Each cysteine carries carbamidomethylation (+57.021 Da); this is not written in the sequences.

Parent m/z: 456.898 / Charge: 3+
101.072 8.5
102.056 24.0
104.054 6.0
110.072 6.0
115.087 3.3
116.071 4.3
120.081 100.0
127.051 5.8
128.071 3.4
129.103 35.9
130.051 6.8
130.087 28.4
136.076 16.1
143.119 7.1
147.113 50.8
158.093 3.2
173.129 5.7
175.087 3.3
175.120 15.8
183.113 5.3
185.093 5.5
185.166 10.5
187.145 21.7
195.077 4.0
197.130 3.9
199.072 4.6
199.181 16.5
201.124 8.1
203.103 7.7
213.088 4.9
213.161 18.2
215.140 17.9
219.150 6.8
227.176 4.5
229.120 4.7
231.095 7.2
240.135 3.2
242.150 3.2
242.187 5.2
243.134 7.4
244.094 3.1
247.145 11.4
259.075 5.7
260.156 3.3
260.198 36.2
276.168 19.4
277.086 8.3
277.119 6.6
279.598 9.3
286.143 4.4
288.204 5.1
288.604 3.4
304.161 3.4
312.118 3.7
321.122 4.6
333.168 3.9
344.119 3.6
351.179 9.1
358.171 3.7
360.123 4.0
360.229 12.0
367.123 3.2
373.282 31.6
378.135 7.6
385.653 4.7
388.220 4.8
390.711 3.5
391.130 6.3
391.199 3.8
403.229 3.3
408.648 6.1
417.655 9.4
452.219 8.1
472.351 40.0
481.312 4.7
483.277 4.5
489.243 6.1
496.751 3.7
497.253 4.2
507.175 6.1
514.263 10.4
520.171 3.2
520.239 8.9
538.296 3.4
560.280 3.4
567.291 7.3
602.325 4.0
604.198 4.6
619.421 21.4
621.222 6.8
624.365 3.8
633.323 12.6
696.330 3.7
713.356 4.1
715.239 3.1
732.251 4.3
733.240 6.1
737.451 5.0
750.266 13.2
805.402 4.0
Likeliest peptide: TEM(+15.99)ENEFVLIK
Est. probability: 99%
Not ruled out: nothing close
Cleavages seen: 9 of 10
From protein: Keratin, type II cytoskeletal 8 (KRT8, P05787)
Residues: 187-197
Observed mass: 1367.672 Da
Annotated peaks: 102.056 imm E, 104.054 imm M, 120.081 imm F, 129.103 y1-H2O, 130.087 y1-NH3, 147.113 y1, 185.166 int VL-CO, 187.145 y3^2, 199.181 int LI-CO, 203.103 a2, 213.088 b2-H2O, 213.161 int VL, 219.150 int FV-CO, 227.176 int LI, 231.095 b2, 242.187 y2-H2O, 244.094 int EN, 247.145 int FV, 259.075 int EM(+15.99)-H2O, 260.198 y2, 277.086 int EM(+15.99), 277.119 int EF, 360.123 b3-H2O, 360.229 int FVL, 373.282 y3, 378.135 b3, 391.130 int M(+15.99)EN, 472.351 y4, 507.175 b4, 520.171 int EM(+15.99)EN, 604.198 b5-NH3, 619.421 y5, 621.222 b5, 732.251 b6-H2O, 733.240 b6-NH3, 750.266 b6

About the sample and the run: The sample material stems from Homo sapiens. Sample details: material: colorectal tissue, microdissected cells (FFPE); clinical group: adenoma. Proteins were subjected to digestion with trypsin. Fragmentation was carried out by HCD.